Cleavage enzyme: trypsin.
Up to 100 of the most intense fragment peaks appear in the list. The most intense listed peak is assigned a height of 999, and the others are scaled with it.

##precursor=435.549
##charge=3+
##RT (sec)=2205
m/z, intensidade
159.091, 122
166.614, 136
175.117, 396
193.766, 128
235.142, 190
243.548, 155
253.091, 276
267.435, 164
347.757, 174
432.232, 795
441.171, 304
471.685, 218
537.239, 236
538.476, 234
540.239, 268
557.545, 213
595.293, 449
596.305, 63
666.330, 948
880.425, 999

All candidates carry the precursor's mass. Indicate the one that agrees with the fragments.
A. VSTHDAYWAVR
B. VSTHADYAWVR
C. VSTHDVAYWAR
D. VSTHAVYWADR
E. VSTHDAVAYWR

Candidate C: VSTHDVAYWAR. Matched b and y ions per candidate: 3 for A, 2 for B, 6 for C, 2 for D and 4 for E.

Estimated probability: 99%
Matched peaks: 175.117: y1, 432.232: y3, 595.293: y4, 666.330: y5, 880.425: y7, 540.239: b5, 253.091: int HD, 441.171: int STHD, 159.091: immonium W